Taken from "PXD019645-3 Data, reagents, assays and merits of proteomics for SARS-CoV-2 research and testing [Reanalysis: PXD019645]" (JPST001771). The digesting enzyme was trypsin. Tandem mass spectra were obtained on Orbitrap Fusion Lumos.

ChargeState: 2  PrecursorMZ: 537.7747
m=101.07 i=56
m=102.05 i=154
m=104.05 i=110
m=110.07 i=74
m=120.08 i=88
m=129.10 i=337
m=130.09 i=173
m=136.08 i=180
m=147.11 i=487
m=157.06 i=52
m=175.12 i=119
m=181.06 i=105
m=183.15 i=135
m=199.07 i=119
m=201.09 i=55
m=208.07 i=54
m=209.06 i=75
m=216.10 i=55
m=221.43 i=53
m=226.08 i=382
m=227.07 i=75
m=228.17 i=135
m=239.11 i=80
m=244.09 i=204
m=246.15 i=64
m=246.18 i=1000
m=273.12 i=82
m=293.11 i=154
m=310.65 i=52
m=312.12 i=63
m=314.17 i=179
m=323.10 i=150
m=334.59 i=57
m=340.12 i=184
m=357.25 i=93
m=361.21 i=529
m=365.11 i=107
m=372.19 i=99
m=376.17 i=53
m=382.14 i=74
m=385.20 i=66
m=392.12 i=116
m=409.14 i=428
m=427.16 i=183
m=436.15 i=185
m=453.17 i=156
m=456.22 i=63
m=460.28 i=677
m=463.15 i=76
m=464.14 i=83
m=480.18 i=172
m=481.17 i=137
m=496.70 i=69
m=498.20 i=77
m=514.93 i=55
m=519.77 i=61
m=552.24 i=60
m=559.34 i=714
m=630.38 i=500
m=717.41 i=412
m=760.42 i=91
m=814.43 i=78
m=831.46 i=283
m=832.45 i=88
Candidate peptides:
1. ENNSAVVDVK	99%
PTMs: none
Formula: C44H75N13O18
Monoisotopic mass: 1073.5353 Da
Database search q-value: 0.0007
Measured neutral mass: 1073.535 Da
Fragment ions: [(102.05, "a1"), (129.10, "y1-H2O"), (130.09, "y1-NH3"), (147.11, "y1"), (216.10, "a2"), (226.08, "b2-H2O"), (227.07, "b2-NH3"), (228.17, "y2-H2O"), (244.09, "b2"), (246.18, "y2"), (314.17, "int(VVD)"), (340.12, "b3-H2O"), (361.21, "y3"), (372.19, "int(NSAV)"), (385.20, "int(AVVD)"), (427.16, "b4-H2O"), (460.28, "y4"), (498.20, "b5-H2O"), (559.34, "y5"), (630.38, "y6"), (717.41, "y7"), (814.43, "y8-NH3"), (831.46, "y8")]